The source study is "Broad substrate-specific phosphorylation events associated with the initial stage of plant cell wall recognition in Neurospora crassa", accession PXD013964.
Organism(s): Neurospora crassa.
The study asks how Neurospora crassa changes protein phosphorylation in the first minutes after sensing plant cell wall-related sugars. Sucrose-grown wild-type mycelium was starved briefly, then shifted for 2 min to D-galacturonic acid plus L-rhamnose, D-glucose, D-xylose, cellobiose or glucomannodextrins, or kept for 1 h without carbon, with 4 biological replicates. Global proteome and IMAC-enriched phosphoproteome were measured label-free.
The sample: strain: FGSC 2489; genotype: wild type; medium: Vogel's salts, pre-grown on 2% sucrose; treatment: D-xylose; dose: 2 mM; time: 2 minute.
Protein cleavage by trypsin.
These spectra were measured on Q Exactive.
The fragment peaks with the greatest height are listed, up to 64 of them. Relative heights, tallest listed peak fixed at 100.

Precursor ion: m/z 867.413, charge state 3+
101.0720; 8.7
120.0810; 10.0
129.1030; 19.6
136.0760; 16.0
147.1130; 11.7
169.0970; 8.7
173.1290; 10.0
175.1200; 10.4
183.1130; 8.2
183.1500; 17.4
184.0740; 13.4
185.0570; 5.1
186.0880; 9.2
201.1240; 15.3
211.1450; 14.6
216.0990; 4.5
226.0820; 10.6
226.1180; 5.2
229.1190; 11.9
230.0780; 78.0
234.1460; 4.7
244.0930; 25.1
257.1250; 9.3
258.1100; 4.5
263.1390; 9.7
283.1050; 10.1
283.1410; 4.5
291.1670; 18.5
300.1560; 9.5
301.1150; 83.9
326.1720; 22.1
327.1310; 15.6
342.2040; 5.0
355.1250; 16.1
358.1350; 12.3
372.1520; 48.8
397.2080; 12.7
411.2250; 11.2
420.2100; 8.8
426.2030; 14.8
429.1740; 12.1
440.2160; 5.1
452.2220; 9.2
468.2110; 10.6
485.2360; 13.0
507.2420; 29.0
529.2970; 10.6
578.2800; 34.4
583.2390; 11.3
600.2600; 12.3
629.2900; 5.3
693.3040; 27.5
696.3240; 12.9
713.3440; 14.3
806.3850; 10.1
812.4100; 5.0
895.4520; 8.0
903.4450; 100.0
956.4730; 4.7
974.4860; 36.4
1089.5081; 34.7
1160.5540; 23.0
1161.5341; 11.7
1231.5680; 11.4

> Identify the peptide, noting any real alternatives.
{"DNAALDLVTVNENAADAPLDASEGSK": "very strong, 99%"}

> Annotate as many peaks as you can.
129.1030: y1-H2O
147.1130: y1
169.0970: int(AP)
173.1290: int(VT-CO)
183.1130: int(VT-H2O)
183.1500: int(PL-CO)
186.0880: int(NA)
201.1240: int(VT)
211.1450: int(PL)
216.0990: int(NE-CO)
226.0820: int(NE-H2O)
229.1190: int(LD)
230.0780: b2
234.1460: y2
244.0930: int(NE)
257.1250: int(NAA)
258.1100: int(AAD)
283.1050: b3-H2O
291.1670: y3
300.1560: int(ALD)
301.1150: b3
326.1720: int(PLD)
342.2040: int(LDL)
355.1250: b4-NH3
358.1350: int(NEN)
372.1520: b4
397.2080: int(DAPL)
420.2100: y4
429.1740: int(NENA)
452.2220: y9++
468.2110: b5-NH3
485.2360: b5
507.2420: y5
578.2800: y6
583.2390: b6-NH3
600.2600: b6
693.3040: y7
696.3240: b7-NH3
713.3440: b7
806.3850: y8
812.4100: b8
895.4520: b9-H2O
903.4450: y9
956.4730: y10-H2O
974.4860: y10
1089.5081: y11
1160.5540: y12

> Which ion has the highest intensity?
Ion: y9. m/z: 903.4450. Corresponds to the last 9 residues (PLDASEGSK), charge 1+.

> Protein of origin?
Eukaryotic translation initiation factor 3 subunit D (NCU07380, Q7S2I2), residues 312 to 337.

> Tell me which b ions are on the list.
b2, b3, b4, b5, b6, b7 and b8.